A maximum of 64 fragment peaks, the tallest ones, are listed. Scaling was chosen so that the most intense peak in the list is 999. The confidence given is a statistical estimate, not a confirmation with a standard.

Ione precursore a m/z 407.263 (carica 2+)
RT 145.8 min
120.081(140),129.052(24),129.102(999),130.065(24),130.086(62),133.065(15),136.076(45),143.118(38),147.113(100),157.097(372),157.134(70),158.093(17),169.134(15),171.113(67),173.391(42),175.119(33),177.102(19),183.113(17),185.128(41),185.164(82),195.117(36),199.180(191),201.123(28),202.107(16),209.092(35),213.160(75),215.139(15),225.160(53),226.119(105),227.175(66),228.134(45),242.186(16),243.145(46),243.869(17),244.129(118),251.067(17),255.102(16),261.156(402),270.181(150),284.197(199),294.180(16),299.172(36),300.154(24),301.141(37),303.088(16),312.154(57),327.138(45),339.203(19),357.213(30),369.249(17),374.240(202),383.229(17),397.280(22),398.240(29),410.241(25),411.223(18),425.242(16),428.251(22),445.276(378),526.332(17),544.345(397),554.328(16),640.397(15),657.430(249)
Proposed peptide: (carb)-ILVALNK, 80% / (carb)-IIVAINK, 10%
Neutral mass: 812.511 Da
Interpreted peaks for the leading candidate:
| m/z | ion |
|---|---|
| 129.102 | a1 |
| 130.086 | y1-NH3 |
| 143.118 | int VA-CO |
| 147.113 | y1 |
| 157.097 | b1 |
| 157.134 | int AL-CO |
| 171.113 | int VA |
| 185.128 | int AL |
| 185.164 | int LV-CO |
| 213.160 | int LV |
| 228.134 | int LN |
| 242.186 | a2 |
| 243.145 | y2-H2O |
| 244.129 | y2-NH3 |
| 261.156 | y2 |
| 270.181 | b2 |
| 284.197 | int LVA |
| 299.172 | int ALN |
| 357.213 | y3-NH3 |
| 369.249 | b3 |
| 374.240 | y3 |
| 397.280 | int LVAL |
| 398.240 | int VALN |
| 428.251 | y4-NH3 |
| 445.276 | y4 |
| 544.345 | y5 |
| 640.397 | y6-NH3 |
| 657.430 | y6 |

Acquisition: Sample conditions: organism: human gut microbiota; material: fecal microbes (stool). Proteins were subjected to digestion with trypsin. Tandem mass spectra were obtained on Orbitrap Fusion by means of HCD fragmentation.